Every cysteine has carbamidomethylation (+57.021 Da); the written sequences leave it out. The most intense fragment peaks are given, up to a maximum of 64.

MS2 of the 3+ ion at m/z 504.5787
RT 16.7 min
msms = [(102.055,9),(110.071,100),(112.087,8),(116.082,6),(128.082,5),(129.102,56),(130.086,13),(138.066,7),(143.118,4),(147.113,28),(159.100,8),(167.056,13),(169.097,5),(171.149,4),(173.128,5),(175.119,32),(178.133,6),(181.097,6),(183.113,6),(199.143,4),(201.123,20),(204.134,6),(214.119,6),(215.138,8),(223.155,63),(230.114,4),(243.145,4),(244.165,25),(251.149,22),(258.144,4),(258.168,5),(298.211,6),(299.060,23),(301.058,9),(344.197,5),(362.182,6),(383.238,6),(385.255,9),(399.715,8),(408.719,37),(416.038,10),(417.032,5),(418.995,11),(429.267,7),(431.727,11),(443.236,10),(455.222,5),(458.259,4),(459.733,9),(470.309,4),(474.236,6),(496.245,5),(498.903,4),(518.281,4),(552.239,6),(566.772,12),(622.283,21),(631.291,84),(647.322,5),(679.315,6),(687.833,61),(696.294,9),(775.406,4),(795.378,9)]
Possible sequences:
1. HIENSDENIRER (99%)
Theoretical neutral mass: 1510.7124 Da; Precursor error: +1.2 ppm; Backbone bonds with an ion: 6 of 11; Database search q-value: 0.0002; Order not shown by the fragments: N4-D6, N8-E11
Assigned peaks:
y1: 175.12
y5²⁺: 344.20
y6²⁺: 408.72
y9²⁺: 566.77
y10²⁺: 631.29
y11²⁺: 687.83
b2: 251.15
b6: 696.29
y3-NH3: 443.24
y6-H2O²⁺: 399.72
y10-H2O²⁺: 622.28
y11-NH3²⁺: 679.32
b3-H2O: 362.18
a2: 223.16
p-NH3³⁺: 498.90
E immonium: 102.06
H immonium: 110.07
R-NH3 immonium: 112.09

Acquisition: The biological material was derived from Marchantia polymorpha. The digesting enzyme was trypsin. Peptides were fragmented with HCD and the spectra were recorded on Q Exactive Plus.